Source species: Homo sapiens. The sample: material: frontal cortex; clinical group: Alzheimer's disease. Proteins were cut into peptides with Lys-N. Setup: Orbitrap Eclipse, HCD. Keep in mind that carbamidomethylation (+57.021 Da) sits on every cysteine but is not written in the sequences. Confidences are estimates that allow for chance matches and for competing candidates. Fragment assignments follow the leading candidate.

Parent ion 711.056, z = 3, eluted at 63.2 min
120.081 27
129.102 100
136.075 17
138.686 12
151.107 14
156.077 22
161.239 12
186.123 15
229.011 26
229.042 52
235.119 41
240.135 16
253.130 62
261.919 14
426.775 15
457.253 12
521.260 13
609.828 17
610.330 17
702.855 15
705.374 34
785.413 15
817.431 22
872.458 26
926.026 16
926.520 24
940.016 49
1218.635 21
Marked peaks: 156.077 -> y1, 235.119 -> y2-H2O, 240.135 -> b2-H2O, 253.130 -> y2, 457.253 -> b9++, 609.828 -> y10++, 610.330 -> y10++ isotope, 705.374 -> prec-NH3+++, 872.458 -> y16-NH3++, 940.016 -> b17++, 1218.635 -> y10
Interpretation: KELQAAGKSPEDLERLLPH, 60%; or anything else, 40%
Observed mass: 2130.146 Da